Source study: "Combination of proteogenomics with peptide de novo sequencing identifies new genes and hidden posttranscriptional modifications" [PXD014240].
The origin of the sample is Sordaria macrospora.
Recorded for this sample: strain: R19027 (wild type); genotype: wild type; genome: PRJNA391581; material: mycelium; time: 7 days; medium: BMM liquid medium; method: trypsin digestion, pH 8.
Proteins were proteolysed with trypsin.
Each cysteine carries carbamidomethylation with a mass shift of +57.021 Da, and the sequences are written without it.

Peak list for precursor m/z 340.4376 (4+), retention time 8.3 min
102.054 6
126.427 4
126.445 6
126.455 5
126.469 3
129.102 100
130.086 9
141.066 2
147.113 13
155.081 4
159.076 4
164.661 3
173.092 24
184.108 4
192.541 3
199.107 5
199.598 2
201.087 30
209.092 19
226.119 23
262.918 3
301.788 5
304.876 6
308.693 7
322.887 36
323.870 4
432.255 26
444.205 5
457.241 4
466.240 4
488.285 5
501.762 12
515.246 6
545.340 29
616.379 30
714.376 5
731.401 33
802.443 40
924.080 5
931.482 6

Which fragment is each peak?
y(1)+ = 147.113, y(3)+ = 432.255, y(4)+ = 545.340, y(5)+ = 616.379, y(5)++ = 308.693, y(6)+ = 731.401, y(7)+ = 802.443, y(8)+ = 931.482, y(8)++ = 466.240, y(9)++ = 501.762, y(1)-H2O+ = 129.102, y(1)-NH3+ = 130.086, y(6)-NH3+ = 714.376, y(8)-H2O++ = 457.241, int AE-CO = 173.092, int AE = 201.087, int DKAE = 444.205, imm. E = 102.054

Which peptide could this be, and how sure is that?
LDKAEADAIREK
Match confidence: secure, 99%
Competing matches: n/a

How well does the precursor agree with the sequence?
The computed m/z is 340.4373; the error is therefore +0.8 ppm.

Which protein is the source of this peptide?
Iron-sulfur cluster biogenesis chaperone, mitochondrial (SMACR_03781, A0A8S8ZHR6), residues 595 to 606.

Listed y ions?
y1, y3, y4, y5, y6, y7, y8 and y9.